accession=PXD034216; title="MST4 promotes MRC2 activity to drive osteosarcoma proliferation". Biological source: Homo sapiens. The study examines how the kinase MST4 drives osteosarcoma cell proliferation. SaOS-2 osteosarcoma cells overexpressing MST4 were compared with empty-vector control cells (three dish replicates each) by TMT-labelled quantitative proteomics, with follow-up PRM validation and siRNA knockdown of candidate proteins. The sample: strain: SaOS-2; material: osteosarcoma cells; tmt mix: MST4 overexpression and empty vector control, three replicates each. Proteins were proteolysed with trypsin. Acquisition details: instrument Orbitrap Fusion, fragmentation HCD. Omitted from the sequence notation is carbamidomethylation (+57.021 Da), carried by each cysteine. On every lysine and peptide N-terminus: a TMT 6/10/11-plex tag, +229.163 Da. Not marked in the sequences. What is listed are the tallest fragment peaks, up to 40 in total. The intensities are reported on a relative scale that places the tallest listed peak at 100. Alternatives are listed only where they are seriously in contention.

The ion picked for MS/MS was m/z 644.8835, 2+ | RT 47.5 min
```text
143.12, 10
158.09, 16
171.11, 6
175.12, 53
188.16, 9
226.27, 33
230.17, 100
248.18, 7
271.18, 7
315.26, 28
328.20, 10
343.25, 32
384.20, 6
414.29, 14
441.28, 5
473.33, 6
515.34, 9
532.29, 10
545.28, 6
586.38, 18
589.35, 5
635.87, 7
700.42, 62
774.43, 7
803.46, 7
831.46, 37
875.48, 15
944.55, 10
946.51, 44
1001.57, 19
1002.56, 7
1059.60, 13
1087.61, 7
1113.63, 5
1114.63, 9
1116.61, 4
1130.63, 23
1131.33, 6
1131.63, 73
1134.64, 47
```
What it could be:
- IATANMLGIR [0.99]
PTMs: only the fixed ones | Source protein: Large ribosomal subunit protein uL16m (MRPL16, Q9NX20) | Organism: Homo sapiens
Interpreted peaks:
```text
143.12, 10 "int LG-CO"
158.09, 16 "y1-NH3"
171.11, 6 "int LG"
175.12, 53 "y1"
188.16, 9 "none"
226.27, 33 "none"
230.17, 100 "tag ion"
248.18, 7 "none"
271.18, 7 "y2-NH3"
315.26, 28 "a1"
328.20, 10 "y3-NH3"
343.25, 32 "b1"
384.20, 6 "none"
414.29, 14 "b2"
441.28, 5 "y4-NH3"
473.33, 6 "none"
515.34, 9 "b3"
532.29, 10 "none"
545.28, 6 "none"
586.38, 18 "b4"
589.35, 5 "y5"
635.87, 7 "parent-H2O++"
700.42, 62 "b5"
774.43, 7 "y7"
803.46, 7 "a6"
831.46, 37 "b6"
875.48, 15 "y8"
944.55, 10 "b7"
946.51, 44 "y9"
1001.57, 19 "b8"
1002.56, 7 "none"
1059.60, 13 "none"
1087.61, 7 "none"
1113.63, 5 "none"
1114.63, 9 "b9"
1116.61, 4 "none"
1130.63, 23 "none"
1131.33, 6 "none"
1131.63, 73 "none"
1134.64, 47 "none"
```